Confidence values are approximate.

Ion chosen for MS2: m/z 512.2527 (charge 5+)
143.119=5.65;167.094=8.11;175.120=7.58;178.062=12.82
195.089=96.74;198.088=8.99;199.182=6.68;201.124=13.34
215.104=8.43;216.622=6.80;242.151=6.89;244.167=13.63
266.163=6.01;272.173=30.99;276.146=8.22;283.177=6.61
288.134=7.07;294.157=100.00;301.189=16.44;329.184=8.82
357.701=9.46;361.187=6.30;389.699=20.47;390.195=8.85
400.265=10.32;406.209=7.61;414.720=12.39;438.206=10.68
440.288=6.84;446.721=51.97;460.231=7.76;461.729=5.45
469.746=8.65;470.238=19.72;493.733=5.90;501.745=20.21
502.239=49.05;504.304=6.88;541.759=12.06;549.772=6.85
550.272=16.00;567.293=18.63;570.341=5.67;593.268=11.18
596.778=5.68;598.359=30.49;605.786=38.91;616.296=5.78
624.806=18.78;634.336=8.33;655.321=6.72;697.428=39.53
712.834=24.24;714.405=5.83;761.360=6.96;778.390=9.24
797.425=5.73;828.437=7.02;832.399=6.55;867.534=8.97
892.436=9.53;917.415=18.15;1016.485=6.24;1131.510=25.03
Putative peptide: GHVPSDADRFQVDLQNGSSM(ox)KPR
Estimated confidence: firm
Elemental formula: C106H169N35O37S
From protein: Galectin-8 (LGALS8, O00214)
Protein's organism: Homo sapiens
Observed mass: 2556.227 Da
Marked peaks: 167.094 a2, 175.120 y1, 195.089 b2, 215.104 internal VD, 242.151 internal LQ, 266.163 a3, 272.173 y2, 276.146 b3-18, 288.134 b6-18^2+, 294.157 b3, 357.701 y7-64^2+, 361.187 y6^2+, 389.699 y7^2+, 400.265 y3, 414.720 y8-64^2+, 438.206 y8-17^2+, 446.721 y8^2+, 460.231 b5-18, 501.745 y9-18^2+, 502.239 y9-17^2+, 541.759 b10^2+, 567.293 y10^2+, 570.341 y5-64, 593.268 b6, 596.778 b11-18^2+, 605.786 b11^2+, 616.296 y11-17^2+, 624.806 y11^2+, 634.336 y5, 655.321 b12^2+, 712.834 b13^2+, 761.360 y7-17, 778.390 y7, 828.437 y8-64, 892.436 y8

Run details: Species of origin: Homo sapiens. Enzyme: trypsin. Acquired with HCD fragmentation.